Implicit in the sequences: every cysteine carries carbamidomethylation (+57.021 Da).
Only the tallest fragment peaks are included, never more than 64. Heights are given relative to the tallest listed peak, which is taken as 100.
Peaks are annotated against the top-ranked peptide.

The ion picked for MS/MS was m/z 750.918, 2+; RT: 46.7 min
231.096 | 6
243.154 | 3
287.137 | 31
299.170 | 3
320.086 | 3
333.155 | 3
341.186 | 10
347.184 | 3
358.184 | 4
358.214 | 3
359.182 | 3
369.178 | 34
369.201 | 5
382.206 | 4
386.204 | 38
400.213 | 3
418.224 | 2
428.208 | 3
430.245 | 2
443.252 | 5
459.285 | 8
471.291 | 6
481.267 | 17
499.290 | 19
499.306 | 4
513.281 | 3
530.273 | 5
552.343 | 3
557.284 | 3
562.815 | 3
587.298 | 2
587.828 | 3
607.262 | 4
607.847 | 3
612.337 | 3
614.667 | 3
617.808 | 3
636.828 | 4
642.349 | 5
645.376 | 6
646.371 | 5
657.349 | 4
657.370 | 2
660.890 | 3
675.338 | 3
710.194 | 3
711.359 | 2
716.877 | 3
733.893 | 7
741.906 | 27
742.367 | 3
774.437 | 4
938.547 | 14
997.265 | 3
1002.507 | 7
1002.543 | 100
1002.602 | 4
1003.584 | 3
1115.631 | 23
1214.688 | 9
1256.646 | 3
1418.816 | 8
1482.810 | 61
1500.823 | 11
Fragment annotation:
m/z 287.137: b(3)
m/z 369.178: b(4)-NH3
m/z 386.204: b(4)
m/z 459.285: y(4)
m/z 471.291: a(5)
m/z 499.290: b(5)
m/z 607.847: y(10)(2+)
m/z 645.376: y(5)
m/z 741.906: precursor-H2O(2+)
m/z 938.547: y(8)-CH4SO
m/z 1002.543: y(8)
m/z 1115.631: y(9)
m/z 1214.688: y(10)
m/z 1500.823: precursor
Suggested sequence: QSAVIPM(+15.99)LWLAQK [probable, 90%]
Modifications: oxidation on M7 | Elemental formula: C69H113N17O18S | Bonds covered: 5 of 12 | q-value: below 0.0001 | Protein match: NADH-quinone oxidoreductase chain E (nuoE, A0A0H3C808) | Position in protein: 37-49 | Order not fixed by the main ion series: Q1-A3, P6-L8, L10-K13

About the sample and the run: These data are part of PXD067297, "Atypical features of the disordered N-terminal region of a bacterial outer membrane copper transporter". The origin of the sample is Caulobacter vibrioides NA1000. The sample: strain: NA1000; medium: PYE. Proteolysis was carried out with trypsin. Mass spectrometer: timsTOF Pro.